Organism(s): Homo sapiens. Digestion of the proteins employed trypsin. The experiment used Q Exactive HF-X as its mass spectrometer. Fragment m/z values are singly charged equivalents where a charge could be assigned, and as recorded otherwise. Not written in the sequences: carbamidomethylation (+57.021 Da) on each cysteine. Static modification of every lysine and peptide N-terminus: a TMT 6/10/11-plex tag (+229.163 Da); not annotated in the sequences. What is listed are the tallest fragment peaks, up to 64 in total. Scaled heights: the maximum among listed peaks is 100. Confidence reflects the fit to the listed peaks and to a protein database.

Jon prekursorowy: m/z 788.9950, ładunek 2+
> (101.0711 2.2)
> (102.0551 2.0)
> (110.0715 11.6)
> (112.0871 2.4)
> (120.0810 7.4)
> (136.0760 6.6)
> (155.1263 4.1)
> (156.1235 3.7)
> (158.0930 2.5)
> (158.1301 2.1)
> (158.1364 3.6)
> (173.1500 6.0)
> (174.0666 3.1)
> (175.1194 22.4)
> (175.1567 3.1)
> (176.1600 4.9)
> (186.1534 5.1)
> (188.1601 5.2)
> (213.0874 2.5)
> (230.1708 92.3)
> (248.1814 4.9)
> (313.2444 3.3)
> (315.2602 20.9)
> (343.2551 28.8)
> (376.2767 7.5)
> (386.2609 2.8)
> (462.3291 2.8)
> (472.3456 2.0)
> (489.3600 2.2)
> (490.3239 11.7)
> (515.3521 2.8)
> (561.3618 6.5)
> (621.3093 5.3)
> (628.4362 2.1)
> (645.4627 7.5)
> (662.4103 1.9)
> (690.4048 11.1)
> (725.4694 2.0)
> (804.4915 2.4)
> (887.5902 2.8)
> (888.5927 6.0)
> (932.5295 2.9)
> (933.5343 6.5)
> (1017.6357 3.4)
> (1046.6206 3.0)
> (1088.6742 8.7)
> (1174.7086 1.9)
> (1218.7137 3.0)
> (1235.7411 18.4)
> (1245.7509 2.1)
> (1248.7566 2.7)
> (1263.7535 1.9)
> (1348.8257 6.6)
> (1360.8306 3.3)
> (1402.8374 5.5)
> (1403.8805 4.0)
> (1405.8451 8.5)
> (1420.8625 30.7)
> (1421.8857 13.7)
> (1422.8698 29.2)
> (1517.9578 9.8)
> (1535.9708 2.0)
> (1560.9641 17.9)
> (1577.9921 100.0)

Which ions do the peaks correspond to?
175.1194	y(1)
645.4627	y(3)
887.5902	y(5)
343.2551	b(1)
490.3239	b(2)
561.3618	b(3)
690.4048	b(4)
932.5295	b(6)
158.0930	y(1)-NH3
515.3521	y(2)-NH3
628.4362	y(3)-NH3
315.2602	a(1)
462.3291	a(2)
662.4103	a(4)
102.0551	imm E
112.0871	imm R-NH3
120.0810	imm F
230.1708	cleaved tag

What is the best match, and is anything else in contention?
LFAELEIKR, very high

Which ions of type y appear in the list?
y1, y3 and y5.

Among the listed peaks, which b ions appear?
b1, b2, b3, b4 and b6.